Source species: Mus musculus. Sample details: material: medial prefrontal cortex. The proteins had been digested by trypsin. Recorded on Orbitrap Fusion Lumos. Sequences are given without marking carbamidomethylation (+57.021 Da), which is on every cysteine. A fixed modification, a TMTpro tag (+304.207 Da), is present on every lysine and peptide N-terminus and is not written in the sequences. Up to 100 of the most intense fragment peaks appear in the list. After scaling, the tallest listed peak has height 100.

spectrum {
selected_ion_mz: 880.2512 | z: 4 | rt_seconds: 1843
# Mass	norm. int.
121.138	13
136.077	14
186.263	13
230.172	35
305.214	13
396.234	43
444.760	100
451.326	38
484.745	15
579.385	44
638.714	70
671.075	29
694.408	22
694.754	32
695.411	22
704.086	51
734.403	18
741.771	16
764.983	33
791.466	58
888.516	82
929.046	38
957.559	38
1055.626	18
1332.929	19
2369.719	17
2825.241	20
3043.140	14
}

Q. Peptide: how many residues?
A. 21 residues long.

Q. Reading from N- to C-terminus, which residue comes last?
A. That is lysine (K).

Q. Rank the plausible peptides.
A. KTEKEAAGEGPVLYEDPPDQK
How sure: 99%

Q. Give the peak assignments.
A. imm. Y at 136.077, tag ion at 305.214, y4++ at 396.234, y5++ at 444.760, y1 at 451.326, y2 at 579.385, b10+++ at 638.714, y3 at 694.408, b12+++ at 704.086, b13+++ at 741.771, b5++ at 764.983, y4 at 791.466, y5 at 888.516, b9++ at 929.046, b10++ at 957.559, b12++ at 1055.626

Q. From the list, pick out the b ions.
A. b5, b9, b10, b12 and b13.

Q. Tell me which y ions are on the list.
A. y1, y2, y3, y4 and y5.

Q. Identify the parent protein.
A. DNA repair nuclease/redox regulator APEX1 (Apex1, P28352), residues 31 to 51.